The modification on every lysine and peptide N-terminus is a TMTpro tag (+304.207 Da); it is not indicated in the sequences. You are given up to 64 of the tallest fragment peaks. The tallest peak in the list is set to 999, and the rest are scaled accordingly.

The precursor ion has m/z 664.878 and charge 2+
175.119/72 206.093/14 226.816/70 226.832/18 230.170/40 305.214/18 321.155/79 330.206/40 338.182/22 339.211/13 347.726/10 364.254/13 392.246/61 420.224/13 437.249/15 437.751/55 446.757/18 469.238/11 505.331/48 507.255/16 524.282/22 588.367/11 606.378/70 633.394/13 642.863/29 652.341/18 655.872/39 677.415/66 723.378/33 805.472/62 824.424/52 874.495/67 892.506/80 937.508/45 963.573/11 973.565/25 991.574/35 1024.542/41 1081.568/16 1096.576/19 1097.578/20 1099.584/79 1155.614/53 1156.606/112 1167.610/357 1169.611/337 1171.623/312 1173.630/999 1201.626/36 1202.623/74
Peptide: SITAQSVYR [0.99]
Explained intensity: 26%
Bond coverage: 8 of 8
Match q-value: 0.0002
Neutral mass: 1327.741 Da
Interpreted peaks: 892.506 = b6; 321.155 = y2-NH3; 175.119 = y1; 606.378 = b3; 874.495 = b6-H2O; 677.415 = b4; 805.472 = b5; 392.246 = b1; 824.424 = y7; 505.331 = b2; 937.508 = y8; 655.872 = parent-H2O 2+; 991.574 = b7; 723.378 = y6; 973.565 = b7-H2O; 524.282 = y4; 338.182 = y2; 305.214 = cleaved tag; 652.341 = y5; 507.255 = y4-NH3; 437.249 = y3; 420.224 = y3-NH3; 364.254 = a1; 588.367 = b3-H2O; 963.573 = a7

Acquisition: The enzyme used for digestion was trypsin. For these measurements the instrument was Orbitrap Fusion Lumos.